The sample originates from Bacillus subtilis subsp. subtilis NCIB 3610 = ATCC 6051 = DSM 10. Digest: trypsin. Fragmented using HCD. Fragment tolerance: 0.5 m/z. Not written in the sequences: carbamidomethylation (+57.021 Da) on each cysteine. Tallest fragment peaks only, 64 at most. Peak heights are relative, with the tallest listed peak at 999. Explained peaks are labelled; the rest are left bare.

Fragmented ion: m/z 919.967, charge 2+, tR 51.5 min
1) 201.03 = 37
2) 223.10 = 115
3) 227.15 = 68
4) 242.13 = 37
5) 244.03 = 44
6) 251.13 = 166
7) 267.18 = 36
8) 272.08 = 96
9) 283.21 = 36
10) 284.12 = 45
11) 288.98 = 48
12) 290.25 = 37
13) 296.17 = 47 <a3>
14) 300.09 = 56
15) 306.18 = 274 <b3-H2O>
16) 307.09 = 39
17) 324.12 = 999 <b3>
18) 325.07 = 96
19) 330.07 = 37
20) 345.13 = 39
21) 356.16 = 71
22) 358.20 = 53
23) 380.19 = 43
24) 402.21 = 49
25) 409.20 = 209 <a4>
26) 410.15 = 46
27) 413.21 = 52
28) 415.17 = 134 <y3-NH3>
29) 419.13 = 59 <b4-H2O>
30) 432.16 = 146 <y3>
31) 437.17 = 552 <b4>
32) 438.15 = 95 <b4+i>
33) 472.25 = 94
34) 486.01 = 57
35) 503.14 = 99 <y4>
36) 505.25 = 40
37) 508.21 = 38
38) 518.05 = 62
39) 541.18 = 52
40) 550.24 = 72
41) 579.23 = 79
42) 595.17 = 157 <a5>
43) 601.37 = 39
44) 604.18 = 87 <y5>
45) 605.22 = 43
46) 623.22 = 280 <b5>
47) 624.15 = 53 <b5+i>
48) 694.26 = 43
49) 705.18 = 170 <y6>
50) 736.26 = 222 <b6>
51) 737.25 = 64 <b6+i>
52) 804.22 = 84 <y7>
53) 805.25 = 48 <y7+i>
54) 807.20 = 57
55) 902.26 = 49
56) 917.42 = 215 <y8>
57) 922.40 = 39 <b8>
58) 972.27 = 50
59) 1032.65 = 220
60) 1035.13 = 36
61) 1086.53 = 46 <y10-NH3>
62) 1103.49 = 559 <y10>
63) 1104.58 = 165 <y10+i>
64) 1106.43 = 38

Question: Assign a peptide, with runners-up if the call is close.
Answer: GEHLWIADLVTTAPCR
Match confidence: 99%